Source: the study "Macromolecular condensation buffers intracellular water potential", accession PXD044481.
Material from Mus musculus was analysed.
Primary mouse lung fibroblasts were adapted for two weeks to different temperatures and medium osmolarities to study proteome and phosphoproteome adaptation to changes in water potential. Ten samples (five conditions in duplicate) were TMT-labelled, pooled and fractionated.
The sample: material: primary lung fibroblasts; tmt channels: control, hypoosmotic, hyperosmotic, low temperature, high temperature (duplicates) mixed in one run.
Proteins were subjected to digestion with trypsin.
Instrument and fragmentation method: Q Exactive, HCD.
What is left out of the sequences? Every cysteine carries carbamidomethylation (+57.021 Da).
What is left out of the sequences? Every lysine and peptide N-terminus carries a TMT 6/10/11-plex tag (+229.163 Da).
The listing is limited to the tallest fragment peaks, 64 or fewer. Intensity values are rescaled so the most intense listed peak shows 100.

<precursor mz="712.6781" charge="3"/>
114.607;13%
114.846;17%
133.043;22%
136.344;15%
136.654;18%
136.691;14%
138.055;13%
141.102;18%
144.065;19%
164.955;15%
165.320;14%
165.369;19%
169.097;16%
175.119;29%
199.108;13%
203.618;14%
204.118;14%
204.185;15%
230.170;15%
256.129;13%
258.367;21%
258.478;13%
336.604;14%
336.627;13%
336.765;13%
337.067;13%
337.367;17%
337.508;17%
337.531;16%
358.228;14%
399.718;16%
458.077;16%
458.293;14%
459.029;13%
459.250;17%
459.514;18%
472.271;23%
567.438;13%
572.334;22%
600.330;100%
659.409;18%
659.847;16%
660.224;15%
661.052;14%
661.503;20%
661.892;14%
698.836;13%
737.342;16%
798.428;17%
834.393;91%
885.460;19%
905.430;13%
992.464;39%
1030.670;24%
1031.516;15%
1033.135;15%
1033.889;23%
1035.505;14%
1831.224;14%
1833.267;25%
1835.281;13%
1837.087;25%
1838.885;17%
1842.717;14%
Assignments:
- 175.119: y1
- 737.342: y7
- 834.393: y8
- 905.430: y9
- 992.464: y10
- 358.228: b1
- 472.271: b2
- 600.330: b3
- 798.428: b5
- 885.460: b6
- 572.334: a3
- 256.129: int. SAP
- 133.043: C(cam) immonium
- 230.170: cleaved tag
Rank 1: QNQPTSCVSAPASSETSR
Confidence in the match: 99%
Modifications: only the fixed ones | Molecular formula: C82[13C]4H143N26[15N]O34S | Share of listed intensity explained: 35% | Cleavages seen: 10 of 17 | Protein's organism: Mus musculus | Measured neutral mass: 2135.012 Da